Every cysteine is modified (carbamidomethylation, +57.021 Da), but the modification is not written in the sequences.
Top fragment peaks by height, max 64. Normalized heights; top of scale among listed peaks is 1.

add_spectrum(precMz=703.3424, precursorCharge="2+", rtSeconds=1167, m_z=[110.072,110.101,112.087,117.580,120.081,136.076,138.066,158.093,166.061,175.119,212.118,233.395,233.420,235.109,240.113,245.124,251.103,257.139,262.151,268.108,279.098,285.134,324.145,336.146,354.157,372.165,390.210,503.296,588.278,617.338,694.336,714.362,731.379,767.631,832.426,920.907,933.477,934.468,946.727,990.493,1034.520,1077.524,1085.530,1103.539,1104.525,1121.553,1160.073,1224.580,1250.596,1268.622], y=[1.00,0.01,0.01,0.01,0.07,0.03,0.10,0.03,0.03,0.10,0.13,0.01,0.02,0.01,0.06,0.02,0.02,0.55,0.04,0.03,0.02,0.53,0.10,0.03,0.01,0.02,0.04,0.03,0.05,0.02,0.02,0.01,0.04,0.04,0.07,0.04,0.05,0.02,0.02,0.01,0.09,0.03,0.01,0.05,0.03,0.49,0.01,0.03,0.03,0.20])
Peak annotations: y1 at 175.119; y2 at 262.151; y3 at 390.210; y4 at 503.296; y5 at 617.338; y6 at 731.379; y7 at 832.426; y8 at 933.477; y9 at 1034.520; y10 at 1121.553; y11 at 1268.622; b2 at 285.134; b3 at 372.165; y1-NH3 at 158.093; y2-NH3 at 245.124; y10-H2O at 1103.539; y10-NH3 at 1104.525; b3-H2O at 354.157; a2 at 257.139; prec-H2O²⁺ at 694.336; internal FS at 235.109; Imm-H at 110.072; Imm-R-NH3 at 112.087; Imm-F at 120.081
Proposed peptide: HFSTTTNNIQSR (0.99)
Chemical formula: C58H92N20O21 | Calculated monoisotopic mass: 1404.6746 Da | Precursor mass error: -3.1 ppm | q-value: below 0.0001 | Source protein: Transcription initiation factor TFIID subunit 6 (TAF6, P49848) | Species: Homo sapiens | Order taken from the database: none

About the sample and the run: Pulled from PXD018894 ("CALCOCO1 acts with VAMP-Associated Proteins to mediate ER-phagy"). The sample is from Homo sapiens. The protease used was trypsin. Fragmentation: HCD; instrument: Q Exactive.